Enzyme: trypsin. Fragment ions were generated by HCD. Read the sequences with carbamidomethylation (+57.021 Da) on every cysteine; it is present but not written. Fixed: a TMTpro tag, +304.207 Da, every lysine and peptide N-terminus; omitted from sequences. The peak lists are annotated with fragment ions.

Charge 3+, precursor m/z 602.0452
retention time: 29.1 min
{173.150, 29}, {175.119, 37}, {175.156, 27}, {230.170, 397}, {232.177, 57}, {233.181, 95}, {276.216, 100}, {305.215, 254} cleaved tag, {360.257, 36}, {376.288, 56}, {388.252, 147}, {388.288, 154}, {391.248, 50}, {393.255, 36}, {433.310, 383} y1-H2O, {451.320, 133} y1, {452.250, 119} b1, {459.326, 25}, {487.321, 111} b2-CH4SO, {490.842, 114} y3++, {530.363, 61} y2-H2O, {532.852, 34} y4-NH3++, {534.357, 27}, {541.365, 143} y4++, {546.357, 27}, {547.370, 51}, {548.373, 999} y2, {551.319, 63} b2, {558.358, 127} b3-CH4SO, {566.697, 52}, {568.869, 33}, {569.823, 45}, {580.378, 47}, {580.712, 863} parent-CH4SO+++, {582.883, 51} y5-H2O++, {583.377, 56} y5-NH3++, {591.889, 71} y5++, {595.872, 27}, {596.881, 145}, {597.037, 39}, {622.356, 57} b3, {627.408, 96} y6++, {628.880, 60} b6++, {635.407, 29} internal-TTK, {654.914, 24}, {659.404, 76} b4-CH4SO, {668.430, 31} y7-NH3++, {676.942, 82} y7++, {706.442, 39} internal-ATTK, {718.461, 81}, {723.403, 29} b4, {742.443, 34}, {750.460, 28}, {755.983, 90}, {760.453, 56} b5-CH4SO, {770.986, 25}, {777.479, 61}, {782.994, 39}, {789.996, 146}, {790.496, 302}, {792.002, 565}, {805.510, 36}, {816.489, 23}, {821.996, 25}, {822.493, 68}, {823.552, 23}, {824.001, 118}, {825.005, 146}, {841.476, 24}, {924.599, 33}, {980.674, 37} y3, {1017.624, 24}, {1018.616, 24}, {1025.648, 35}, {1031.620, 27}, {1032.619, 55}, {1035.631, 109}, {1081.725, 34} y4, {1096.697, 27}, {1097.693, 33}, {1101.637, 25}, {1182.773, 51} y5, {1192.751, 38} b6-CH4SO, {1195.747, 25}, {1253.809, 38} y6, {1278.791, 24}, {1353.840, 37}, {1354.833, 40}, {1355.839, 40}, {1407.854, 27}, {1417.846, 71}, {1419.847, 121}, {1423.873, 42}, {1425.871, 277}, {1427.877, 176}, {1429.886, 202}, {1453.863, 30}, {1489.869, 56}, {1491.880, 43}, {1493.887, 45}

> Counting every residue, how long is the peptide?
8 residues.

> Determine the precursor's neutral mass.
The calculation (m/z − 1.00728) × 3 returns 1803.114 Da.

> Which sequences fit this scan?
M(ox)VATTKPK
Confidence in the match: 99%

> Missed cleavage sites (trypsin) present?
None.

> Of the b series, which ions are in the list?
b1, b2, b3, b4 and b6.

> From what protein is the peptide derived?
Nucleolar and coiled-body phosphoprotein 1 (NOLC1, Q14978, Homo sapiens), residues 441 to 448.